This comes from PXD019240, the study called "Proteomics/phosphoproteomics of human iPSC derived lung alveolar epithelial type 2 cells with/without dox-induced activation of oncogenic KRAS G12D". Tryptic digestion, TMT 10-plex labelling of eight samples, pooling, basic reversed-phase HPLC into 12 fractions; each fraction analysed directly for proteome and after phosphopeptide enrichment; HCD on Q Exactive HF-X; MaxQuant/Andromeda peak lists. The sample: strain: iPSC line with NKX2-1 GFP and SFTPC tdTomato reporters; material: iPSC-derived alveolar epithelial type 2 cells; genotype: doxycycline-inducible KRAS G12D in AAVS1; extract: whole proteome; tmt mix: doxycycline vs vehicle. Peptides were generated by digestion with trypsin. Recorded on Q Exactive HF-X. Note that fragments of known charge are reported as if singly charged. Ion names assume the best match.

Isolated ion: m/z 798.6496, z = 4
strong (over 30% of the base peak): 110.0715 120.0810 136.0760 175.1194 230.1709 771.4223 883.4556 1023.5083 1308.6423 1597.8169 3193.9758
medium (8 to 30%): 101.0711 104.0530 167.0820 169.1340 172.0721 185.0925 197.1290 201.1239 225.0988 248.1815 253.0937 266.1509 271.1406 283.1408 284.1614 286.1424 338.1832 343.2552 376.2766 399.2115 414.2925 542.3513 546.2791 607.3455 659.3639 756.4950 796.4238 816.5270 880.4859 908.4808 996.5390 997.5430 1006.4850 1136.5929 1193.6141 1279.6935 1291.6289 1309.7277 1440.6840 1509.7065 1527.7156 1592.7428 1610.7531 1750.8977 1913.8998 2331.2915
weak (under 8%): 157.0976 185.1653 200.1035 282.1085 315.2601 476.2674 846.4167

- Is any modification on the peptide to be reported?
  Yes. Mods: a TMT 6/10/11-plex tag on the N-terminus.

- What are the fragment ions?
    175.1194 y1
  399.2115 y3
  546.2791 y4
  659.3639 y5
  796.4238 y6
  883.4556 y7
  996.5390 y8
  1279.6935 y11
  343.2552 b1
  414.2925 b2
  542.3513 b3
  771.4223 b5
  908.4808 b6
  1023.5083 b7
  1136.5929 b8
  1193.6141 b9
  1308.6423 b10
  315.2601 a1
  880.4859 a6
  157.0976 int PS-CO
  167.0820 int PS-H2O
  185.0925 int PS
  200.1035 int AQ
  201.1239 int TV
  225.0988 int SH
  253.0937 int DH
  266.1509 int PSV-H2O
  284.1614 int PSV
  286.1424 int DLG
  338.1832 int ISH
  101.0711 imm Q
  104.0530 imm M
  110.0715 imm H
  120.0810 imm F
  230.1709 tag ion

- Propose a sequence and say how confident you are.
  1. [TMT6plex]-IAQNDHDLGDMSTVADPSVISHLFSHR: 0.99

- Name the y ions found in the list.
  y1, y3, y4, y5, y6, y7, y8 and y11.

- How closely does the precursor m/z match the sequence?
  By calculation the m/z is 798.6490, which means an error of +0.8 ppm.